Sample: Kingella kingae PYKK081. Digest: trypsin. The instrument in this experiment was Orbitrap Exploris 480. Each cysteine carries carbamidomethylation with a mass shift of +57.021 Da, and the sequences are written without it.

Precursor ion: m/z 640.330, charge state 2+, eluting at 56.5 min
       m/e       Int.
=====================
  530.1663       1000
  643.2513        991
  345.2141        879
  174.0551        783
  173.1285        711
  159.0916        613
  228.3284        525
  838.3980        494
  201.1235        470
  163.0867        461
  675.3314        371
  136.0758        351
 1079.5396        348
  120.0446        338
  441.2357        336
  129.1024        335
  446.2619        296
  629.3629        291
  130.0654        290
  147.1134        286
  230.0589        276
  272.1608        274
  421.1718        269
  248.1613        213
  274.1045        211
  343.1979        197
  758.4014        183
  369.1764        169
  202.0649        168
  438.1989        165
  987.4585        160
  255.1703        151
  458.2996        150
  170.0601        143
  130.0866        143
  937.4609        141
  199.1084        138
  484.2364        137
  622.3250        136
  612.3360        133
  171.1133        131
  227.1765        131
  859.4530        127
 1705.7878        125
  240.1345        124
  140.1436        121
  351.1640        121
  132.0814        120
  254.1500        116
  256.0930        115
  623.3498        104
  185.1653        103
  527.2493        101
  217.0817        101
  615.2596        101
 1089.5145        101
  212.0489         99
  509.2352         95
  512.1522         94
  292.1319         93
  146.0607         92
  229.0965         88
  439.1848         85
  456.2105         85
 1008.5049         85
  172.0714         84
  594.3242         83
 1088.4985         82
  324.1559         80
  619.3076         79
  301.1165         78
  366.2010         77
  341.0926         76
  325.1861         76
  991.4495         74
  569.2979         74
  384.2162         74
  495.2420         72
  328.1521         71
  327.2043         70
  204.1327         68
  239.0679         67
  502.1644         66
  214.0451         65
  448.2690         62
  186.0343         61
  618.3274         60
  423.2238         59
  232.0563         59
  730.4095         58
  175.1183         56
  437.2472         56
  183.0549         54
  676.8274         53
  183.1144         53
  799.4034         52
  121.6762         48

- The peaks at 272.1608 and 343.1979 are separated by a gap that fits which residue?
  The two peaks differ by 71.0371; this matches alanine (A), residue mass 71.0371.

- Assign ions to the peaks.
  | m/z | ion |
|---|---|
| 147.1134 | y1 +K |
| 204.1327 | y2 +G |
| 446.2619 | y4 +LE |
| 675.3314 | y7 +GGD |
| 838.3980 | y8 +Y |
| 937.4609 | y9 +V |
| 1008.5049 | y10 +A |
| 1079.5396 | y11 +A |
| 201.1235 | b2 +TV |
| 272.1608 | b3 +A |
| 343.1979 | b4 +A |
| 129.1024 | y1-H2O |
| 130.0866 | y1-NH3 |
| 183.1144 | b2-H2O |
| 254.1500 | b3-H2O |
| 325.1861 | b4-H2O |
| 173.1285 | a2 |
| 136.0758 | imm(Y) |

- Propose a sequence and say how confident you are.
  * TVAAVYGGDLEGK - near certain, 99%

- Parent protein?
  PilC2 (pilC2, B6SE68), residues 1220 to 1232.